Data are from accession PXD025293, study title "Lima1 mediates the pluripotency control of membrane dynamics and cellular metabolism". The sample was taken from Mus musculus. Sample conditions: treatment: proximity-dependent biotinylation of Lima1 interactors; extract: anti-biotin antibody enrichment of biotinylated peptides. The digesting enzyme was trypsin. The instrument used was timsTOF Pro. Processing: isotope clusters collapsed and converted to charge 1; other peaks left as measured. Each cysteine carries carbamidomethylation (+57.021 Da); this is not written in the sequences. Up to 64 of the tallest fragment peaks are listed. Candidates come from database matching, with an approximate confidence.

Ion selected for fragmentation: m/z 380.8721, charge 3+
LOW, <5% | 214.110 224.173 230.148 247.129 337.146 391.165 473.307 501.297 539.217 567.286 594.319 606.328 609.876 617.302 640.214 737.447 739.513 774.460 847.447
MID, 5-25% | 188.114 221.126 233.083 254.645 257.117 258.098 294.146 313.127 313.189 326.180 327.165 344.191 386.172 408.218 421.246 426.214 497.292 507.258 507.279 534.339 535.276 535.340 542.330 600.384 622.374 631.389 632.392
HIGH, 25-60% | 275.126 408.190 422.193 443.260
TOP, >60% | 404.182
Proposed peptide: HHFLVVNM(+15.99)K
Reliability: 0.99
Modifications: oxidation on M8
Precursor mass error: +3.1 ppm
Share of listed intensity explained: 64%
Cleavages seen: 6 of 8
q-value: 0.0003
Peptide ends: one end was not made by the enzyme
Order not shown by the fragments: M8-K9
Peak assignments:
230.15 → y2-CH4SO
247.13 → a2
257.12 → b2-H2O
275.13 → b2
294.15 → y2
313.19 → int. VVN
344.19 → y3-CH4SO
391.17 → y3-NH3
404.18 → b3-H2O
408.19 → y3
422.19 → b3
443.26 → y4-CH4SO
507.26 → y4
507.28 → a4
535.28 → b4
542.33 → y5-CH4SO
606.33 → y5
847.45 → b7